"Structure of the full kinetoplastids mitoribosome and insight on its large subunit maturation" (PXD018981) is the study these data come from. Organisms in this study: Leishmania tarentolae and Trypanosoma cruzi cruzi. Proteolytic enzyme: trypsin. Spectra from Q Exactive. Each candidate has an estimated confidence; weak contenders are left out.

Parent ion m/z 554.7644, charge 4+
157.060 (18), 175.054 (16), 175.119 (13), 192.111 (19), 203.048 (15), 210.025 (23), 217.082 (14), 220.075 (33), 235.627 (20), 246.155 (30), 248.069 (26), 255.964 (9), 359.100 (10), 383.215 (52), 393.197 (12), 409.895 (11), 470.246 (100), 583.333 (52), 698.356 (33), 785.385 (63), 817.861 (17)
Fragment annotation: 175.119 = y_1 | 192.111 = y_3²⁺ | 217.082 = internal SE | 220.075 = a_2 | 235.627 = y_4²⁺ | 246.155 = y_2 | 248.069 = b_2 | 359.100 = b_3-H2O | 383.215 = y_3 | 393.197 = y_7²⁺ | 470.246 = y_4 | 583.333 = y_5 | 698.356 = y_6 | 785.385 = y_7
Possible peptides:
- C[+57.0215]SEEALKKANDGQSDLSHAR [strong]
Calculated mass: 2215.0288 Da
Matched intensity: 81%
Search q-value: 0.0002
Neutral mass: 2215.028 Da